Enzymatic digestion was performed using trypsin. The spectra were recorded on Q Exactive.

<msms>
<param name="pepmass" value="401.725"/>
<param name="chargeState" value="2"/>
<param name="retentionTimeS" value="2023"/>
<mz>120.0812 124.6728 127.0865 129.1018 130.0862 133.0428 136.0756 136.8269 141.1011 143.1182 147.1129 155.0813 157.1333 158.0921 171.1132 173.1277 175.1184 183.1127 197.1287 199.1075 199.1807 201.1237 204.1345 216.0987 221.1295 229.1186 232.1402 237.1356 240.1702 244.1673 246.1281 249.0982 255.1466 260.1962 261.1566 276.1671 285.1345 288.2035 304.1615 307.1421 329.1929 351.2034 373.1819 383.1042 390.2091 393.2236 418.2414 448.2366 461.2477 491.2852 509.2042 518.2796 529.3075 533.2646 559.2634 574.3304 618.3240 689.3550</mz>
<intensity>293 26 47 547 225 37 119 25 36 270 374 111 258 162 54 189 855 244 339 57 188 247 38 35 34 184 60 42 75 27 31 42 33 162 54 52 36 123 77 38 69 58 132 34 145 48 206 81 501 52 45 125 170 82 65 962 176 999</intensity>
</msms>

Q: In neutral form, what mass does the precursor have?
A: The value is 801.435 Da, the product of (m/z − 1.00728) and 2.

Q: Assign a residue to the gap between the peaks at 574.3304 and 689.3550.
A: Observed 115.0246, residue mass 115.0269, matched to aspartate (D).

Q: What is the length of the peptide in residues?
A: It contains 7 residues.

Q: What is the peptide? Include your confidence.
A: IDIANTR (0.99)

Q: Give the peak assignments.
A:
  175.1184 y1
  276.1671 y2
  390.2091 y3
  461.2477 y4
  574.3304 y5
  689.3550 y6
  229.1186 b2
  158.0921 y1-NH3
  373.1819 y3-NH3
  201.1237 a2
  216.0987 int(NT)

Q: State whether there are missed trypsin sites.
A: The peptide contains none.